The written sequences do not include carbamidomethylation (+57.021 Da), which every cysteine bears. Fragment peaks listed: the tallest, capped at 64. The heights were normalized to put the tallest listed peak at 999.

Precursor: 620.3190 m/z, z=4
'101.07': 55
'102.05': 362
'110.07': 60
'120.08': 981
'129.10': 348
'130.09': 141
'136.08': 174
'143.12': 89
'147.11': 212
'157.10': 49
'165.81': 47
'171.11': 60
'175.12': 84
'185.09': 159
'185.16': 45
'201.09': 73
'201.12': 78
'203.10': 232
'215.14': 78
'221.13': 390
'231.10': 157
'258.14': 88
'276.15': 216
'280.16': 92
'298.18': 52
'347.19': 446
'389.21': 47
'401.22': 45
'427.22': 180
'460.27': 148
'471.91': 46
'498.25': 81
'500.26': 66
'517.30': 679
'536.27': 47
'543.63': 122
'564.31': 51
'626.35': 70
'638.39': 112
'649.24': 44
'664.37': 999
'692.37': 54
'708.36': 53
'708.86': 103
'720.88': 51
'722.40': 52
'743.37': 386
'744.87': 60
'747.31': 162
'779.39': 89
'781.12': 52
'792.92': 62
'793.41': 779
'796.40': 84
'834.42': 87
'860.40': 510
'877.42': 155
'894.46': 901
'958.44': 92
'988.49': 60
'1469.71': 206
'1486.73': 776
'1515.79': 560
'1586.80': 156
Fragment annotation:
  147.11 y1
  276.15 y2
  347.19 y3
  460.27 y4
  517.30 y5
  664.37 y6
  793.41 y7
  894.46 y8
  747.31 b6
  860.40 b7
  988.49 b8
  743.37 b13(2+)
  792.92 b14(2+)
  129.10 y1-18
  130.09 y1-17
  258.14 y2-18
  500.26 y5-17
  877.42 y8-17
  796.40 b7-64
  834.42 b15-18(2+)
  221.13 a2
  143.12 internal AV-28
  157.10 internal PS-28
  171.11 internal AV
  185.09 internal PS
  201.09 internal EA
  201.12 internal SI
  203.10 internal TE-28
  231.10 internal TE
  280.16 internal PSI-18
  298.18 internal PSI
  389.21 internal FGLA
  427.22 internal PSIE
  498.25 internal PSIEA
  102.05 imm. E
  110.07 imm. H
  120.08 imm. F
Possible peptides:
1. TFM(ox)DHVLKPSIEAVTEFGLAEK (confidence 99%)
Mods: oxidation on M3
Mass error: -1.7 ppm
Cleavages seen: 12 of 21
Species: Drosophila melanogaster
Neutral mass: 2477.247 Da

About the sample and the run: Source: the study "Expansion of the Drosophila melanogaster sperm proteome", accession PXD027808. The sample under study is from Drosophila melanogaster. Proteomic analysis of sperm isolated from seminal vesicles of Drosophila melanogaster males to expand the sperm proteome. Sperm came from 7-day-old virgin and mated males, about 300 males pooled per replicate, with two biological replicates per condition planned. The sample: strain: w1118; material: sperm from seminal vesicles; time: 7 days old; medium: cornmeal medium. Peptides were produced with trypsin as the protease. Acquisition was done on Q Exactive.